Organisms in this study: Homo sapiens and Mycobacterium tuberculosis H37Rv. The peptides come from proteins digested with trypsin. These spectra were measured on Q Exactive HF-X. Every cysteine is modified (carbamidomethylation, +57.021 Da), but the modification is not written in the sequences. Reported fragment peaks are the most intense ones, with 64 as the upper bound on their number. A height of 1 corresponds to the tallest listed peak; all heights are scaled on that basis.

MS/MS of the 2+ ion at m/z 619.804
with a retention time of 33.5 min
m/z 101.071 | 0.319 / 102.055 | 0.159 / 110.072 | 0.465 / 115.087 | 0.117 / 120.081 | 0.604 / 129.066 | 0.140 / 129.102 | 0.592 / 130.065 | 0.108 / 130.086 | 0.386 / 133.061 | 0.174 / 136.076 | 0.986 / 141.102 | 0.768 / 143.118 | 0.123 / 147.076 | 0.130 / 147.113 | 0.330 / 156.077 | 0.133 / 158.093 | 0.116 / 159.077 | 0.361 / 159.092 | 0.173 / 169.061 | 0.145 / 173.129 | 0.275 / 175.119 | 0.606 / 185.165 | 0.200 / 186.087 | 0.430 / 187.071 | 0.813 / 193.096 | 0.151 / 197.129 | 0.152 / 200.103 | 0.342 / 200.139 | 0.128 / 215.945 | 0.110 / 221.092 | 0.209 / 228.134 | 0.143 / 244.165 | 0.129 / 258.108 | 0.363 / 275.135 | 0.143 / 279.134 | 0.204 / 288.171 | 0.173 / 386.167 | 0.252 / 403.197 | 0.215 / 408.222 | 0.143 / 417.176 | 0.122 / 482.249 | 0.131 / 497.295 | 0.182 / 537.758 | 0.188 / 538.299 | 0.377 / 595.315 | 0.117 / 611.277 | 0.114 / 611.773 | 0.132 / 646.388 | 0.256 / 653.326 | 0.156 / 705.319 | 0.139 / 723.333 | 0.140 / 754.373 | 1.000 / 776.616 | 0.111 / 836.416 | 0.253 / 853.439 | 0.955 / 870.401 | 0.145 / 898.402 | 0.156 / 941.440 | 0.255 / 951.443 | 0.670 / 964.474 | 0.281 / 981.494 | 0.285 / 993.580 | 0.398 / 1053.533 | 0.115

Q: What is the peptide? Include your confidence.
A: DAAQVTDSYLR
Match confidence: 99%

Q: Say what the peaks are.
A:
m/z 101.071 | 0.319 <imm(Q)> / 102.055 | 0.159 <unassigned> / 110.072 | 0.465 <unassigned> / 115.087 | 0.117 <unassigned> / 120.081 | 0.604 <unassigned> / 129.066 | 0.140 <unassigned> / 129.102 | 0.592 <unassigned> / 130.065 | 0.108 <unassigned> / 130.086 | 0.386 <unassigned> / 133.061 | 0.174 <unassigned> / 136.076 | 0.986 <imm(Y)> / 141.102 | 0.768 <unassigned> / 143.118 | 0.123 <unassigned> / 147.076 | 0.130 <unassigned> / 147.113 | 0.330 <unassigned> / 156.077 | 0.133 <unassigned> / 158.093 | 0.116 <y1-17> / 159.077 | 0.361 <a2> / 159.092 | 0.173 <unassigned> / 169.061 | 0.145 <b2-18> / 173.129 | 0.275 <unassigned> / 175.119 | 0.606 <y1> / 185.165 | 0.200 <unassigned> / 186.087 | 0.430 <unassigned> / 187.071 | 0.813 <b2> / 193.096 | 0.151 <unassigned> / 197.129 | 0.152 <unassigned> / 200.103 | 0.342 <unassigned> / 200.139 | 0.128 <unassigned> / 215.945 | 0.110 <unassigned> / 221.092 | 0.209 <unassigned> / 228.134 | 0.143 <unassigned> / 244.165 | 0.129 <unassigned> / 258.108 | 0.363 <b3> / 275.135 | 0.143 <unassigned> / 279.134 | 0.204 <unassigned> / 288.171 | 0.173 <unassigned> / 386.167 | 0.252 <b4> / 403.197 | 0.215 <unassigned> / 408.222 | 0.143 <unassigned> / 417.176 | 0.122 <unassigned> / 482.249 | 0.131 <y8-18(2+)> / 497.295 | 0.182 <unassigned> / 537.758 | 0.188 <unassigned> / 538.299 | 0.377 <y4> / 595.315 | 0.117 <unassigned> / 611.277 | 0.114 <unassigned> / 611.773 | 0.132 <unassigned> / 646.388 | 0.256 <unassigned> / 653.326 | 0.156 <y5> / 705.319 | 0.139 <unassigned> / 723.333 | 0.140 <unassigned> / 754.373 | 1.000 <y6> / 776.616 | 0.111 <unassigned> / 836.416 | 0.253 <y7-17> / 853.439 | 0.955 <y7> / 870.401 | 0.145 <unassigned> / 898.402 | 0.156 <unassigned> / 941.440 | 0.255 <unassigned> / 951.443 | 0.670 <unassigned> / 964.474 | 0.281 <y8-17> / 981.494 | 0.285 <y8> / 993.580 | 0.398 <unassigned> / 1053.533 | 0.115 <unassigned>

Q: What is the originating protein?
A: proline dehydrogenase (Rv1188, O50444, Mycobacterium tuberculosis), residues 213 to 223.

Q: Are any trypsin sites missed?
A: Missed cleavages: none.

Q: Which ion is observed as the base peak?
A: Identity of m/z 754.373: y6 - the last 6 residues (TDSYLR), charge 1+.